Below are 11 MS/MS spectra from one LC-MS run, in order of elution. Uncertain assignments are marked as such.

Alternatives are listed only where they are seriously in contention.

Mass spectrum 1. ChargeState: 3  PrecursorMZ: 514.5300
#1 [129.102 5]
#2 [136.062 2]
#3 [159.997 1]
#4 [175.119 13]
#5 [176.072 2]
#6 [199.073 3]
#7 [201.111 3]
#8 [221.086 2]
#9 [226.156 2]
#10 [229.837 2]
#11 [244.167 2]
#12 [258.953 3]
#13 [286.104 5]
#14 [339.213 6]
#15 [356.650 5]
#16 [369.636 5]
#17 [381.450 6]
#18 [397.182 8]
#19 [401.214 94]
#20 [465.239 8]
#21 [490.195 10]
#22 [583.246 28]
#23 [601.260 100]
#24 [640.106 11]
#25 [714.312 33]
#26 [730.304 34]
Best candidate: EREADEDS[+79.9663]EPER
Confidence: probable
Marked peaks:
#1 [129.102 5] "unassigned"
#2 [136.062 2] "unassigned"
#3 [159.997 1] "unassigned"
#4 [175.119 13] "y1"
#5 [176.072 2] "unassigned"
#6 [199.073 3] "unassigned"
#7 [201.111 3] "y3²⁺"
#8 [221.086 2] "unassigned"
#9 [226.156 2] "unassigned"
#10 [229.837 2] "unassigned"
#11 [244.167 2] "unassigned"
#12 [258.953 3] "unassigned"
#13 [286.104 5] "unassigned"
#14 [339.213 6] "unassigned"
#15 [356.650 5] "b6-H2O²⁺"
#16 [369.636 5] "unassigned"
#17 [381.450 6] "unassigned"
#18 [397.182 8] "b3-H2O"
#19 [401.214 94] "y3"
#20 [465.239 8] "unassigned"
#21 [490.195 10] "unassigned"
#22 [583.246 28] "b5-H2O"
#23 [601.260 100] "b5"
#24 [640.106 11] "unassigned"
#25 [714.312 33] "y6-H3PO4"
#26 [730.304 34] "b6"

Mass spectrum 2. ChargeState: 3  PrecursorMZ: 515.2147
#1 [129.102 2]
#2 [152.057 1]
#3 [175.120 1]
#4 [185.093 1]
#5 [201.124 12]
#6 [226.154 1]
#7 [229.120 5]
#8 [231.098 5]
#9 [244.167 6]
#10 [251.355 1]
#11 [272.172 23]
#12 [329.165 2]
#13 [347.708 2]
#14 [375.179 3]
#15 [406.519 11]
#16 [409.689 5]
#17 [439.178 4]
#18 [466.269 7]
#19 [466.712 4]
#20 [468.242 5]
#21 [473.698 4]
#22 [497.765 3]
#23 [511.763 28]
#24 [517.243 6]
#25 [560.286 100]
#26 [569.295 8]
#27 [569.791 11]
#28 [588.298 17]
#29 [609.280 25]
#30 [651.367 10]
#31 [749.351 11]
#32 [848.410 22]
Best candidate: VEPSSQS[+79.9663]PGRS[+79.9663]PR
Confidence: confident
Marked peaks:
#1 [129.102 2] "unassigned"
#2 [152.057 1] "unassigned"
#3 [175.120 1] "y1"
#4 [185.093 1] "unassigned"
#5 [201.124 12] "a2"
#6 [226.154 1] "unassigned"
#7 [229.120 5] "b2"
#8 [231.098 5] "unassigned"
#9 [244.167 6] "unassigned"
#10 [251.355 1] "unassigned"
#11 [272.172 23] "y2"
#12 [329.165 2] "unassigned"
#13 [347.708 2] "unassigned"
#14 [375.179 3] "y6²⁺"
#15 [406.519 11] "unassigned"
#16 [409.689 5] "y7-H3PO4²⁺"
#17 [439.178 4] "y3"
#18 [466.269 7] "unassigned"
#19 [466.712 4] "unassigned"
#20 [468.242 5] "unassigned"
#21 [473.698 4] "unassigned"
#22 [497.765 3] "unassigned"
#23 [511.763 28] "unassigned"
#24 [517.243 6] "y9-H3PO4²⁺"
#25 [560.286 100] "unassigned"
#26 [569.295 8] "unassigned"
#27 [569.791 11] "unassigned"
#28 [588.298 17] "unassigned"
#29 [609.280 25] "y11-H3PO4²⁺"
#30 [651.367 10] "y6-H3PO4"
#31 [749.351 11] "y6"
#32 [848.410 22] "unassigned"

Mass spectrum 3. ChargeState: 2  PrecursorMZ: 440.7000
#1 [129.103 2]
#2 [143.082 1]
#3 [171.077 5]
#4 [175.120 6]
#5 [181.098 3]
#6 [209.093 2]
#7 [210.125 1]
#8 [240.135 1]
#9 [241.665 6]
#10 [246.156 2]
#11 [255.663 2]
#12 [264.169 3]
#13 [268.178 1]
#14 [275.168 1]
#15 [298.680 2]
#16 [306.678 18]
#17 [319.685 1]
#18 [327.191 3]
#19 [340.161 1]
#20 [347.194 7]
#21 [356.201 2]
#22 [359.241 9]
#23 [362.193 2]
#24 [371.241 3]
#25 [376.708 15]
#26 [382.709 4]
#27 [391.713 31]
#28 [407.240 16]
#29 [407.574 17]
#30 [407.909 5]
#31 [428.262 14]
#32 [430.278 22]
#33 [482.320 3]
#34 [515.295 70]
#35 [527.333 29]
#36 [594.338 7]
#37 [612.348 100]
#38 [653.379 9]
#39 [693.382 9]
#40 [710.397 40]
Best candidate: ST[+79.9663]PSGPVR
Confidence: possible
Next best: S[+79.9663]TPSGPVR (possible)
Positional isomers that this scan does not fully resolve.
Marked peaks (best match):
#1 [129.103 2] "unassigned"
#2 [143.082 1] "unassigned"
#3 [171.077 5] "b2-H3PO4"
#4 [175.120 6] "y1"
#5 [181.098 3] "unassigned"
#6 [209.093 2] "unassigned"
#7 [210.125 1] "unassigned"
#8 [240.135 1] "unassigned"
#9 [241.665 6] "unassigned"
#10 [246.156 2] "unassigned"
#11 [255.663 2] "unassigned"
#12 [264.169 3] "unassigned"
#13 [268.178 1] "unassigned"
#14 [275.168 1] "unassigned"
#15 [298.680 2] "unassigned"
#16 [306.678 18] "y6²⁺"
#17 [319.685 1] "unassigned"
#18 [327.191 3] "unassigned"
#19 [340.161 1] "unassigned"
#20 [347.194 7] "unassigned"
#21 [356.201 2] "unassigned"
#22 [359.241 9] "unassigned"
#23 [362.193 2] "unassigned"
#24 [371.241 3] "y3"
#25 [376.708 15] "unassigned"
#26 [382.709 4] "unassigned"
#27 [391.713 31] "parent-H3PO4²⁺"
#28 [407.240 16] "unassigned"
#29 [407.574 17] "unassigned"
#30 [407.909 5] "unassigned"
#31 [428.262 14] "y4"
#32 [430.278 22] "unassigned"
#33 [482.320 3] "unassigned"
#34 [515.295 70] "y5"
#35 [527.333 29] "unassigned"
#36 [594.338 7] "y6-H2O"
#37 [612.348 100] "y6"
#38 [653.379 9] "unassigned"
#39 [693.382 9] "unassigned"
#40 [710.397 40] "unassigned"

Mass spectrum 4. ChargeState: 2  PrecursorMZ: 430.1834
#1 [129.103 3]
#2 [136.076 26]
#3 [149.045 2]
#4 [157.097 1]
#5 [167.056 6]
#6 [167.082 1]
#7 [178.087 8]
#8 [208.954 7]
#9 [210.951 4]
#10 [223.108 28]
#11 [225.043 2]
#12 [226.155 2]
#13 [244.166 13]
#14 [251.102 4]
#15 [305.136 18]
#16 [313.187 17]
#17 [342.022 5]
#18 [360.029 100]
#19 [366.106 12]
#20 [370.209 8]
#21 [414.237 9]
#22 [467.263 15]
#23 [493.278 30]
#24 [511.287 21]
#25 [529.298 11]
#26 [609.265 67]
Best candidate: YSPTS[+79.9663]PK
Confidence: probable
Marked peaks:
#1 [129.103 3] "y1-H2O"
#2 [136.076 26] "Y immonium"
#3 [149.045 2] "unassigned"
#4 [157.097 1] "unassigned"
#5 [167.056 6] "unassigned"
#6 [167.082 1] "unassigned"
#7 [178.087 8] "unassigned"
#8 [208.954 7] "unassigned"
#9 [210.951 4] "unassigned"
#10 [223.108 28] "a2"
#11 [225.043 2] "unassigned"
#12 [226.155 2] "y2-H2O"
#13 [244.166 13] "y2"
#14 [251.102 4] "b2"
#15 [305.136 18] "y5²⁺"
#16 [313.187 17] "y3-H3PO4"
#17 [342.022 5] "unassigned"
#18 [360.029 100] "unassigned"
#19 [366.106 12] "internal PTS[+79.9663]"
#20 [370.209 8] "unassigned"
#21 [414.237 9] "y4-H3PO4"
#22 [467.263 15] "unassigned"
#23 [493.278 30] "unassigned"
#24 [511.287 21] "y5-H3PO4"
#25 [529.298 11] "unassigned"
#26 [609.265 67] "y5"

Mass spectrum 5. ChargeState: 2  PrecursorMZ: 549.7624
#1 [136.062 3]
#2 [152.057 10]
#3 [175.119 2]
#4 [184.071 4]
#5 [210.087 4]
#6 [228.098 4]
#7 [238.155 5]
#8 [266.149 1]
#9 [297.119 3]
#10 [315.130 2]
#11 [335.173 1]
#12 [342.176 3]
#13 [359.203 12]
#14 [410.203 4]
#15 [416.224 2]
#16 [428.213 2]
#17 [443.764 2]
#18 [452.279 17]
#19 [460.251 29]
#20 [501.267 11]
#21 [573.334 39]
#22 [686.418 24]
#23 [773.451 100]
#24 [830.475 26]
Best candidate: S[+79.9663]TGSLLTPSR
Confidence: probable
Next best: ST[+79.9663]GSLLTPSR (unlikely)
Positional isomers that this scan does not fully resolve.
Marked peaks (best match):
#1 [136.062 3] "unassigned"
#2 [152.057 10] "unassigned"
#3 [175.119 2] "y1"
#4 [184.071 4] "unassigned"
#5 [210.087 4] "unassigned"
#6 [228.098 4] "b3-H3PO4"
#7 [238.155 5] "unassigned"
#8 [266.149 1] "unassigned"
#9 [297.119 3] "unassigned"
#10 [315.130 2] "b4-H3PO4"
#11 [335.173 1] "unassigned"
#12 [342.176 3] "y3-NH3"
#13 [359.203 12] "y3"
#14 [410.203 4] "unassigned"
#15 [416.224 2] "unassigned"
#16 [428.213 2] "b5-H3PO4"
#17 [443.764 2] "unassigned"
#18 [452.279 17] "unassigned"
#19 [460.251 29] "y4"
#20 [501.267 11] "unassigned"
#21 [573.334 39] "y5"
#22 [686.418 24] "y6"
#23 [773.451 100] "y7"
#24 [830.475 26] "y8"

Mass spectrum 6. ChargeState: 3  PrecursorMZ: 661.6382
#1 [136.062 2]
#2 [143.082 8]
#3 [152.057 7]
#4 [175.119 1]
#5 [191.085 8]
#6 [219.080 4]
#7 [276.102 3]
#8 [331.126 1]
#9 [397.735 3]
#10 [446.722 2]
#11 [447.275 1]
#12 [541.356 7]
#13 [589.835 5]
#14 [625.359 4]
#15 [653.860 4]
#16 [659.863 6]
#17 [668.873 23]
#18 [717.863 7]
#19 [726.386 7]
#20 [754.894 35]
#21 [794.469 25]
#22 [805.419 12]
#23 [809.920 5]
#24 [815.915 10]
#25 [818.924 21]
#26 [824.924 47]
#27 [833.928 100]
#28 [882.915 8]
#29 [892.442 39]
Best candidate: SMGTGDSAGVEVPSS[+79.9663]PLRR
Confidence: likely
Next best: SMGTGDSAGVEVPS[+79.9663]SPLRR (unlikely)
Positional isomers that this scan does not fully resolve.
Marked peaks (best match):
#1 [136.062 2] "unassigned"
#2 [143.082 8] "unassigned"
#3 [152.057 7] "unassigned"
#4 [175.119 1] "y1"
#5 [191.085 8] "a2"
#6 [219.080 4] "b2"
#7 [276.102 3] "b3"
#8 [331.126 1] "internal GTGD"
#9 [397.735 3] "y7-H3PO4²⁺"
#10 [446.722 2] "y7²⁺"
#11 [447.275 1] "y8-H3PO4²⁺"
#12 [541.356 7] "y4"
#13 [589.835 5] "y11-H3PO4²⁺"
#14 [625.359 4] "y12-H3PO4²⁺"
#15 [653.860 4] "unassigned"
#16 [659.863 6] "unassigned"
#17 [668.873 23] "y13-H3PO4²⁺"
#18 [717.863 7] "y13²⁺"
#19 [726.386 7] "y14-H3PO4²⁺"
#20 [754.894 35] "y15-H3PO4²⁺"
#21 [794.469 25] "y7-H3PO4"
#22 [805.419 12] "y16-H3PO4²⁺"
#23 [809.920 5] "unassigned"
#24 [815.915 10] "unassigned"
#25 [818.924 21] "unassigned"
#26 [824.924 47] "unassigned"
#27 [833.928 100] "y17-H3PO4²⁺"
#28 [882.915 8] "y17²⁺"
#29 [892.442 39] "y7"

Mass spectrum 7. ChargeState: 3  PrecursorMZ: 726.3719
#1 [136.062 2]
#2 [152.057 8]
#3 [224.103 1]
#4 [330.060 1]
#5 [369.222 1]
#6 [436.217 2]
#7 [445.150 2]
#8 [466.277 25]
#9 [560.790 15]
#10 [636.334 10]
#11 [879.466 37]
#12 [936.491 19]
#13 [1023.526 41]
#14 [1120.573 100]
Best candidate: LS[+79.9663]PSPTAPILPSGPSTQPPPR
Confidence: possible
Next best: LSPS[+79.9663]PTAPILPSGPSTQPPPR (possible)
Positional isomers that this scan does not fully resolve.
Marked peaks (best match):
#1 [136.062 2] "unassigned"
#2 [152.057 8] "unassigned"
#3 [224.103 1] "unassigned"
#4 [330.060 1] "unassigned"
#5 [369.222 1] "y3"
#6 [436.217 2] "unassigned"
#7 [445.150 2] "unassigned"
#8 [466.277 25] "y4"
#9 [560.790 15] "y11²⁺"
#10 [636.334 10] "b7-H3PO4"
#11 [879.466 37] "y8"
#12 [936.491 19] "y9"
#13 [1023.526 41] "y10"
#14 [1120.573 100] "y11"

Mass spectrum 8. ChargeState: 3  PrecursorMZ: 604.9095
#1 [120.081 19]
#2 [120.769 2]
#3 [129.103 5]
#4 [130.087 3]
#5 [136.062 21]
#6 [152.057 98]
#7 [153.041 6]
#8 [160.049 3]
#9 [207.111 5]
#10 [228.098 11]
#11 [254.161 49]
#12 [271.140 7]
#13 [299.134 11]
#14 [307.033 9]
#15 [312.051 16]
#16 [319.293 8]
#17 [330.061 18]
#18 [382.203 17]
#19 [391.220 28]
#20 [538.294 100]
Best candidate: RPHFPQFSYS[+79.9663]AS[+79.9663]GTA
Confidence: unlikely
Next best: RPHFPQFS[+79.9663]YSAS[+79.9663]GTA (unlikely); RPHFPQFS[+79.9663]YS[+79.9663]ASGTA (unlikely); RPHFPQFSY[+79.9663]SAS[+79.9663]GTA (unlikely)
Positional isomers that this scan does not fully resolve.
Marked peaks (best match):
#1 [120.081 19] "F immonium"
#2 [120.769 2] "unassigned"
#3 [129.103 5] "unassigned"
#4 [130.087 3] "unassigned"
#5 [136.062 21] "unassigned"
#6 [152.057 98] "unassigned"
#7 [153.041 6] "unassigned"
#8 [160.049 3] "unassigned"
#9 [207.111 5] "unassigned"
#10 [228.098 11] "unassigned"
#11 [254.161 49] "b2"
#12 [271.140 7] "unassigned"
#13 [299.134 11] "unassigned"
#14 [307.033 9] "unassigned"
#15 [312.051 16] "unassigned"
#16 [319.293 8] "unassigned"
#17 [330.061 18] "unassigned"
#18 [382.203 17] "b6²⁺"
#19 [391.220 28] "b3"
#20 [538.294 100] "b4"

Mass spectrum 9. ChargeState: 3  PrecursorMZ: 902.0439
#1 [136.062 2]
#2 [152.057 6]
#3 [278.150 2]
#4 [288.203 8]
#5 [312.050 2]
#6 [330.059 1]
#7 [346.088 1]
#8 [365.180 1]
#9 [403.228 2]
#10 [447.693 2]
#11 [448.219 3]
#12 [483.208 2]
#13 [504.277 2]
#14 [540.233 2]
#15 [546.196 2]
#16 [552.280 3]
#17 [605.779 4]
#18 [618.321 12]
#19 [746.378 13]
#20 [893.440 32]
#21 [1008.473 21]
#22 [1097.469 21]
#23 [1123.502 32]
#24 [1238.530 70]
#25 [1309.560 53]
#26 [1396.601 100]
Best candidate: T[+79.9663]PPST[+79.9663]PPATANLSADDDFQNTDLR
Confidence: possible
Next best: TPPS[+79.9663]T[+79.9663]PPATANLSADDDFQNTDLR (unlikely); T[+79.9663]PPSTPPAT[+79.9663]ANLSADDDFQNTDLR (unlikely); T[+79.9663]PPS[+79.9663]TPPATANLSADDDFQNTDLR (unlikely)
Positional isomers that this scan does not fully resolve.
Marked peaks (best match):
#1 [136.062 2] "unassigned"
#2 [152.057 6] "unassigned"
#3 [278.150 2] "b3-H3PO4"
#4 [288.203 8] "y2"
#5 [312.050 2] "unassigned"
#6 [330.059 1] "unassigned"
#7 [346.088 1] "internal DDD"
#8 [365.180 1] "b4-H3PO4"
#9 [403.228 2] "y3"
#10 [447.693 2] "unassigned"
#11 [448.219 3] "unassigned"
#12 [483.208 2] "unassigned"
#13 [504.277 2] "y4"
#14 [540.233 2] "unassigned"
#15 [546.196 2] "b5-H3PO4"
#16 [552.280 3] "internal PPATAN"
#17 [605.779 4] "unassigned"
#18 [618.321 12] "y5"
#19 [746.378 13] "y6"
#20 [893.440 32] "y7"
#21 [1008.473 21] "y8"
#22 [1097.469 21] "b11-H3PO4"
#23 [1123.502 32] "y9"
#24 [1238.530 70] "y10"
#25 [1309.560 53] "y11"
#26 [1396.601 100] "y12"

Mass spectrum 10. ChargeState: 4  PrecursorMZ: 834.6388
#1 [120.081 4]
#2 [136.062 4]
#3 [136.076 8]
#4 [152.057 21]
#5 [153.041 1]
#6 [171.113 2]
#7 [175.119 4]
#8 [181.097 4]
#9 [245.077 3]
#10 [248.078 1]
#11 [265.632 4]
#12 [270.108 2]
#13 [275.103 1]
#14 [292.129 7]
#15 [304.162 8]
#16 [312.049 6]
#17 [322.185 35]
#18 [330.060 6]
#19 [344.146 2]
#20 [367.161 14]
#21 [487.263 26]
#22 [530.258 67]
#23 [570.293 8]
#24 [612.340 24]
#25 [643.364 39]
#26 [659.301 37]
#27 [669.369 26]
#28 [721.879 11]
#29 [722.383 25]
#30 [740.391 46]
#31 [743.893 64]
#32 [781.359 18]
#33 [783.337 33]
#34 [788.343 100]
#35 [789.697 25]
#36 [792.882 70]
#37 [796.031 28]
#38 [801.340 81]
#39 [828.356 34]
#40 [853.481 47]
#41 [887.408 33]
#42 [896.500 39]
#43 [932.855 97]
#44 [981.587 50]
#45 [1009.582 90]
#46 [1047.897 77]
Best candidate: RVALGDGVQLPPGDYSTT[+79.9663]PGGTLFSTT[+79.9663]PGGTR
Confidence: unlikely
Next best: RVALGDGVQLPPGDYSTTPGGTLFS[+79.9663]TT[+79.9663]PGGTR (unlikely); RVALGDGVQLPPGDYS[+79.9663]TTPGGTLFSTT[+79.9663]PGGTR (unlikely); RVALGDGVQLPPGDYSTTPGGT[+79.9663]LFSTT[+79.9663]PGGTR (unlikely)
Positional isomers that this scan does not fully resolve.
Marked peaks (best match):
#1 [120.081 4] "b2-NH3²⁺"
#2 [136.062 4] "unassigned"
#3 [136.076 8] "Y immonium"
#4 [152.057 21] "unassigned"
#5 [153.041 1] "unassigned"
#6 [171.113 2] "unassigned"
#7 [175.119 4] "y1"
#8 [181.097 4] "unassigned"
#9 [245.077 3] "unassigned"
#10 [248.078 1] "unassigned"
#11 [265.632 4] "unassigned"
#12 [270.108 2] "unassigned"
#13 [275.103 1] "unassigned"
#14 [292.129 7] "unassigned"
#15 [304.162 8] "unassigned"
#16 [312.049 6] "unassigned"
#17 [322.185 35] "unassigned"
#18 [330.060 6] "unassigned"
#19 [344.146 2] "unassigned"
#20 [367.161 14] "unassigned"
#21 [487.263 26] "y5"
#22 [530.258 67] "unassigned"
#23 [570.293 8] "unassigned"
#24 [612.340 24] "unassigned"
#25 [643.364 39] "unassigned"
#26 [659.301 37] "unassigned"
#27 [669.369 26] "b7"
#28 [721.879 11] "unassigned"
#29 [722.383 25] "unassigned"
#30 [740.391 46] "unassigned"
#31 [743.893 64] "unassigned"
#32 [781.359 18] "unassigned"
#33 [783.337 33] "unassigned"
#34 [788.343 100] "unassigned"
#35 [789.697 25] "unassigned"
#36 [792.882 70] "unassigned"
#37 [796.031 28] "unassigned"
#38 [801.340 81] "unassigned"
#39 [828.356 34] "unassigned"
#40 [853.481 47] "unassigned"
#41 [887.408 33] "unassigned"
#42 [896.500 39] "b9"
#43 [932.855 97] "unassigned"
#44 [981.587 50] "a10"
#45 [1009.582 90] "b10"
#46 [1047.897 77] "unassigned"

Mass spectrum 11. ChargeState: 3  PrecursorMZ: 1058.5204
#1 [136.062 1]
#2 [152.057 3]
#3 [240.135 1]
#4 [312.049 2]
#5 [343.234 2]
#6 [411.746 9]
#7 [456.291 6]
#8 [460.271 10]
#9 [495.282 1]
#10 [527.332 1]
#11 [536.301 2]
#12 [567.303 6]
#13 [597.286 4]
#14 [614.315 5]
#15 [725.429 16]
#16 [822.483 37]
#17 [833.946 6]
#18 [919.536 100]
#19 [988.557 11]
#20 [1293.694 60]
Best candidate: LSGINEIPRPFS[+79.9663]PPVTSNTS[+79.9663]PPPTAPLAR
Confidence: likely
Next best: LSGINEIPRPFSPPVTS[+79.9663]NTS[+79.9663]PPPTAPLAR (unlikely); LSGINEIPRPFS[+79.9663]PPVTS[+79.9663]NTSPPPTAPLAR (unlikely)
Positional isomers that this scan does not fully resolve.
Marked peaks (best match):
#1 [136.062 1] "unassigned"
#2 [152.057 3] "unassigned"
#3 [240.135 1] "b3-H2O"
#4 [312.049 2] "unassigned"
#5 [343.234 2] "unassigned"
#6 [411.746 9] "y8²⁺"
#7 [456.291 6] "y4"
#8 [460.271 10] "y9²⁺"
#9 [495.282 1] "unassigned"
#10 [527.332 1] "y5"
#11 [536.301 2] "unassigned"
#12 [567.303 6] "unassigned"
#13 [597.286 4] "b6-NH3"
#14 [614.315 5] "b6"
#15 [725.429 16] "y7"
#16 [822.483 37] "y8"
#17 [833.946 6] "unassigned"
#18 [919.536 100] "y9"
#19 [988.557 11] "y10-H3PO4"
#20 [1293.694 60] "b12-H3PO4"

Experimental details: Organism(s): Mus musculus. Sample conditions: extract: TiO2 phosphopeptide enrichment. Enzyme: trypsin. Analysis was carried out on Q Exactive Plus.